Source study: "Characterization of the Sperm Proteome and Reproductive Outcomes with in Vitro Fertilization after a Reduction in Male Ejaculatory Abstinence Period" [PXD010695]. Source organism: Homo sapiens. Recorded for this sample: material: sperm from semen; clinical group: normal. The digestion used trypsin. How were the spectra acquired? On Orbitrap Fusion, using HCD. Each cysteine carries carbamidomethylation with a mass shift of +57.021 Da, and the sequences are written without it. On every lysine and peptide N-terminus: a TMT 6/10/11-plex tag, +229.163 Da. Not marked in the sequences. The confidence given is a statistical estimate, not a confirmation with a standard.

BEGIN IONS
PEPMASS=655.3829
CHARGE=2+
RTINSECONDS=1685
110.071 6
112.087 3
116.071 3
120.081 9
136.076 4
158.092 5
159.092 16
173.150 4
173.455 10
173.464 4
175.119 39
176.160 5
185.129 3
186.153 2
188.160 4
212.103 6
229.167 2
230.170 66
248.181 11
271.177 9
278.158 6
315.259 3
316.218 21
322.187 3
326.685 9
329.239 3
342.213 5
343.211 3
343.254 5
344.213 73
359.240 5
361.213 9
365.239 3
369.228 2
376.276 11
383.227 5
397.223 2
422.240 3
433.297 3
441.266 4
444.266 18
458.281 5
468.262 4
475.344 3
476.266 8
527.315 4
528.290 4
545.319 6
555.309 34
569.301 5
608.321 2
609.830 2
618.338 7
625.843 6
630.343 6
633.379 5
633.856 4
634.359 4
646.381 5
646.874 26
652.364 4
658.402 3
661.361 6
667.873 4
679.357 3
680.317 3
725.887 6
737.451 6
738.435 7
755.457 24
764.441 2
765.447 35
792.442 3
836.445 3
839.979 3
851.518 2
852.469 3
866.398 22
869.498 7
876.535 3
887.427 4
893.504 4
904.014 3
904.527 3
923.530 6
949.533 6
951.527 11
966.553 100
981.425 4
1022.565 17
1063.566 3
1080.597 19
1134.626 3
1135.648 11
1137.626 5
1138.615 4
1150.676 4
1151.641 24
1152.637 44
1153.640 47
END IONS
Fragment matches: 112.087 = imm. R-NH3, 158.092 = y_1-NH3, 159.092 = imm. W, 175.119 = y_1, 185.129 = int AL, 212.103 = int PN, 230.170 = cleaved tag, 271.177 = y_2-NH3, 316.218 = a_1, 342.213 = y_3-NH3, 344.213 = b_1, 359.240 = y_3, 397.223 = int PLW, 422.240 = int PNPL, 441.266 = b_2, 468.262 = int PLWA, 527.315 = a_3, 528.290 = y_4-NH3, 545.319 = y_4, 555.309 = b_3, 608.321 = int PNPLW, 646.381 = precursor-H2O++, 646.874 = precursor-NH3++, 652.364 = b_4, 658.402 = y_5, 679.357 = int PNPLWA, 737.451 = a_5, 738.435 = y_6-NH3, 755.457 = y_6, 765.447 = b_5, 852.469 = y_7-NH3, 869.498 = y_7, 923.530 = a_6, 949.533 = y_8-NH3, 951.527 = b_6, 966.553 = y_8, 1022.565 = b_7, 1135.648 = b_8
Possible sequences: {"NPNPLWALR": 0.99}
Modified residues: only the fixed ones
Calculated mass: 1308.7505 Da
Intensity explained: 58%
Bonds covered: 8 of 8
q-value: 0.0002
Taxon: Homo sapiens
Observed mass: 1308.751 Da
Order not fixed by the main ion series: none
Probable co-eluting peptide: VDWPCFTR (2+), giving 444.266 = b_2, 630.343 = b_3, 680.317 = y_5, 866.398 = y_6, 887.427 = b_5, 981.425 = y_7